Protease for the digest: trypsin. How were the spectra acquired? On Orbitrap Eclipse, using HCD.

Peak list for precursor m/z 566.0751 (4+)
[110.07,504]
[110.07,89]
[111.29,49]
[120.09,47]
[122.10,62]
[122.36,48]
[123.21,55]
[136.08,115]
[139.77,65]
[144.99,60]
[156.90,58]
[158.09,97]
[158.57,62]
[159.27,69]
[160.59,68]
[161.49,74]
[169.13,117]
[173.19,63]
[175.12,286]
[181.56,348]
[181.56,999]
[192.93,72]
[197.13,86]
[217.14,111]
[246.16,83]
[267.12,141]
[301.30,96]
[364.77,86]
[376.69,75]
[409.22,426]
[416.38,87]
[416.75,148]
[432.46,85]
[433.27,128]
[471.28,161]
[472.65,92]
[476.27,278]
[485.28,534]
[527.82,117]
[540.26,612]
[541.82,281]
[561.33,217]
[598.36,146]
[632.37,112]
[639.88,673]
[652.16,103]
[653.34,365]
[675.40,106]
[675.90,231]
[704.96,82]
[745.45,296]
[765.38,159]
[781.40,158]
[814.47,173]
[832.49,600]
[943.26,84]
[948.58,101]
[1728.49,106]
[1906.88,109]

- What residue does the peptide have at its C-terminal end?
  R, that is, arginine.

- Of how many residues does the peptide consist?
  The peptide is 17 residues long.

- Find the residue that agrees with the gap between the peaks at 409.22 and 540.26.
  Between the peaks lies a gap of 131.04, matching methionine (M), for which the residue mass is 131.04.

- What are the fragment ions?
  immonium H 110.07; immonium Y 136.08; y1-NH3 158.09; y1 175.12; y2 246.16; y3 409.22; b1 433.27; b6-H2O++ 476.27; b6++ 485.28; y4 540.26; b7++ 541.82; b2 561.33; b8++ 598.36; b3 632.37; b9-H2O++ 639.88; y5 653.34; b10-H2O++ 675.40; b4 745.45; y6 781.40; b5-H2O 814.47; b5 832.49

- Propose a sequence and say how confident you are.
  #1 (tmtpro)-QQALSHILTALQIMYAR (near certain, 99%)